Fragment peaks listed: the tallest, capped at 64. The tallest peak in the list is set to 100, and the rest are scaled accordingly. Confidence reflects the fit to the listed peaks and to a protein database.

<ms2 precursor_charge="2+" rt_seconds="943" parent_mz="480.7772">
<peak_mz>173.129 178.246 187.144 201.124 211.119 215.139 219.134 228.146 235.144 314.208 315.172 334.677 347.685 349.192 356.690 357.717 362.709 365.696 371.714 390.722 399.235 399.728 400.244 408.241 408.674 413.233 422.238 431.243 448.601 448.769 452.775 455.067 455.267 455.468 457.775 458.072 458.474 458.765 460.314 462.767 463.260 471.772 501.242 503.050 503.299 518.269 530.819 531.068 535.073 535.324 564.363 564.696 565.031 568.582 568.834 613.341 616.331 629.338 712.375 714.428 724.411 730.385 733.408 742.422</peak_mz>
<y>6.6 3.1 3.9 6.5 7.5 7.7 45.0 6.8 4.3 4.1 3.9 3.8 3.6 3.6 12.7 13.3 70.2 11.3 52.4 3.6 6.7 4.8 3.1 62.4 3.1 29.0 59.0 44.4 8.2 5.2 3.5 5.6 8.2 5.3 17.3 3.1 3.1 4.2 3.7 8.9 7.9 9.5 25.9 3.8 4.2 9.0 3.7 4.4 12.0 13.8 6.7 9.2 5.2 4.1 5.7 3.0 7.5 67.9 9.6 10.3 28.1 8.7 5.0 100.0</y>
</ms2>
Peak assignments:
219.13,y2 +TV
460.31,y4 +KI
733.41,y7 +SGE
228.15,b2 +AR
501.24,b5 +SGE
629.34,b6 +K
742.42,b7 +I
371.71,b7++
422.24,b8++ +T
201.12,y2-H2O
314.21,y3-H2O
211.12,b2-NH3
724.41,b7-H2O
362.71,b7-H2O++
413.23,b8-H2O++
714.43,a7
471.77,precursor-H2O++
187.14,internal IT-CO
215.14,internal IT
ID: ARSGEKITV, probability 99%
PTMs: none
Elemental formula: C40H73N13O14
Monoisotopic mass: 959.5400 Da
Share of listed intensity explained: 58%
Bond coverage: 5 of 8
Residues whose order the peaks leave open: A1-R2, S3-E5

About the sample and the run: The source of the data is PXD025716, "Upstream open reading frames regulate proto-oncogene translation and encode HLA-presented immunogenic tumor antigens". Sample from Homo sapiens. HLA class I immunoaffinity purification with pan-HLA antibody W6/32 from CD34-enriched progenitor cells; peptides separated on 25 cm PepMap nano-LC column, 90 min gradient, Orbitrap Fusion Lumos, data-dependent top-speed CID, m/z 400–650. Recorded for this sample: material: CD34-enriched hematopoietic progenitor cells from mobilized blood; clinical group: benign (no hematological malignancy); extract: HLA class I peptides (W6/32 immunoaffinity); method: nano-LC-MS/MS, Orbitrap Fusion Lumos, CID, positive. Proteolytic digestion was not part of the sample preparation. The data were collected using CID fragmentation.